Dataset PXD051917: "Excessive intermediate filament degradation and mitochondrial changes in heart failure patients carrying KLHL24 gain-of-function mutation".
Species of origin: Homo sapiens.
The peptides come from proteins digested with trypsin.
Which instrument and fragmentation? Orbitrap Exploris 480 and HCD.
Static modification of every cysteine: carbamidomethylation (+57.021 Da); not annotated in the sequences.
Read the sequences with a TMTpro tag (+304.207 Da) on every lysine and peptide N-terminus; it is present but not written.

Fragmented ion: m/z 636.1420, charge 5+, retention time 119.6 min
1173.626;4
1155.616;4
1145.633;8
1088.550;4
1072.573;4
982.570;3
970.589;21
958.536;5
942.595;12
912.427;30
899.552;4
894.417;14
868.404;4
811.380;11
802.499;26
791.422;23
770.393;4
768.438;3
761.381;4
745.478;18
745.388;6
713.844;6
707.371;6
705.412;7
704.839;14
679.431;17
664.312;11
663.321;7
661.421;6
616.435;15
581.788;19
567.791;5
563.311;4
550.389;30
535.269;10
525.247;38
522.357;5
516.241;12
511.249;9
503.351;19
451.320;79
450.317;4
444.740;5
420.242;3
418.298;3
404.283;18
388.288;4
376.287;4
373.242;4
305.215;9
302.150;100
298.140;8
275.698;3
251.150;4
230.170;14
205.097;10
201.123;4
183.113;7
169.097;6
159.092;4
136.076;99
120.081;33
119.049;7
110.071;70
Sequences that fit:
* DDEFTHLYTLIVRPDNTYEVK - 99%
Elemental formula: C132[13C]14H224N30[15N]4O44; Calculated monoisotopic mass: 3175.6687 Da; Precursor mass error: +1.6 ppm; Bond coverage: 15 of 20; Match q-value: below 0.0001; From protein: Calreticulin (CALR, P27797); Residues: 165-185; Organism: Homo sapiens; Measured neutral mass: 3175.674 Da
Peaks accounted for: 110.071 is Imm-H, 120.081 is Imm-F, 136.076 is Imm-Y, 251.150 is internal-HL, 275.698 is y2^2, 305.215 is whole tag, 420.242 is b1, 451.320 is y1, 516.241 is b6-H2O^2, 525.247 is b6^2, 535.269 is b2, 550.389 is y2, 581.788 is b7^2, 661.421 is y3-H2O, 663.321 is b8^2, 664.312 is b3, 679.431 is y3, 704.839 is b9-H2O^2, 707.371 is b15^3, 713.844 is b9^2, 745.388 is b16^3, 761.381 is b10-H2O^2, 770.393 is b10^2, 811.380 is b4, 894.417 is b5-H2O, 912.427 is b5